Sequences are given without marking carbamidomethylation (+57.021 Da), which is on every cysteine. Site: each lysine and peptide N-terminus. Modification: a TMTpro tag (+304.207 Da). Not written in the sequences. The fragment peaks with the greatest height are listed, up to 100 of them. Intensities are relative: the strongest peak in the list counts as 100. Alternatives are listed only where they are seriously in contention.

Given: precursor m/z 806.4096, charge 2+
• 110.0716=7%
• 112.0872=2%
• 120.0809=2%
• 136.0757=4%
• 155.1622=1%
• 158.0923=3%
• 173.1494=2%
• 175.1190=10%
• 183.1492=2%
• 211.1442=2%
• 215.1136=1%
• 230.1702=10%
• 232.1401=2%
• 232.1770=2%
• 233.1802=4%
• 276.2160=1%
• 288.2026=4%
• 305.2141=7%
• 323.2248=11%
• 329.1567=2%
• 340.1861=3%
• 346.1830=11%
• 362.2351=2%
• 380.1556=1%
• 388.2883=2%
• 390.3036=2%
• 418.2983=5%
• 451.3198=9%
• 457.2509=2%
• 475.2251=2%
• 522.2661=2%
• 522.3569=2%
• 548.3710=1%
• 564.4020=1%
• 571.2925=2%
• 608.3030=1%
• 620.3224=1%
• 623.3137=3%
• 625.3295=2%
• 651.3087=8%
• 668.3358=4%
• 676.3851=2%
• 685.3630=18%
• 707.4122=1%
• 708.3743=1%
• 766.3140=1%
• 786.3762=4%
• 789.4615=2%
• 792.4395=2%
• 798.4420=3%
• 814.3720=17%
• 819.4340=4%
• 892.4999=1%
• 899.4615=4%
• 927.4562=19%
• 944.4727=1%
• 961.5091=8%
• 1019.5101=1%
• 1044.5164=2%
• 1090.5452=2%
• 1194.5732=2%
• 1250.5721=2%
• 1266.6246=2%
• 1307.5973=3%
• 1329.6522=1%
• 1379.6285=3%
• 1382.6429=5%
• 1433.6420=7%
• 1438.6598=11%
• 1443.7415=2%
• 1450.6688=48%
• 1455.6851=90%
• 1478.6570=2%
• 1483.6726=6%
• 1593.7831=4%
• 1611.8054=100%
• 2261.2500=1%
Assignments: y(1)+ (175.1190); y(2)+ (232.1401); y(3)+ (346.1830); y(4)+ (475.2251); y(6)+ (685.3630); y(7)+ (798.4420); y(8)+ (961.5091); y(9)+ (1090.5452); y(10)+ (1250.5721); b(1)+ (362.2351); b(2)+ (522.2661); b(3)+ (651.3087); b(4)+ (814.3720); b(5)+ (927.4562); b(8)+ (1266.6246); y(1)-NH3+ (158.0923); y(2)-NH3+ (215.1136); y(3)-NH3+ (329.1567); y(6)-NH3+ (668.3358); a(3)+ (623.3137); a(4)+ (786.3762); a(5)+ (899.4615); prec+ (1611.8054); internal PIE (340.1861); immonium R-NH3 (112.0872); immonium Y (136.0757); cleaved tag (305.2141)
Peptide call: GCEYIPIENGR (99%)
Modified residues: only the fixed ones
Monoisotopic mass: 1610.8047 Da
Intensity explained: 46%
Protein's organism: Python bivittatus

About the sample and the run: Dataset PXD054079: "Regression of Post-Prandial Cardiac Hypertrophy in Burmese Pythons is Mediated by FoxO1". Sample species: Python bivittatus. Sample details: material: heart ventricle tissue; mixed: pooled feeding timepoints (TMT multiplex). The digestion used trypsin. Instrument for these spectra: Q Exactive HF-X. Processing: isotope clusters collapsed and converted to charge 1; other peaks left as measured.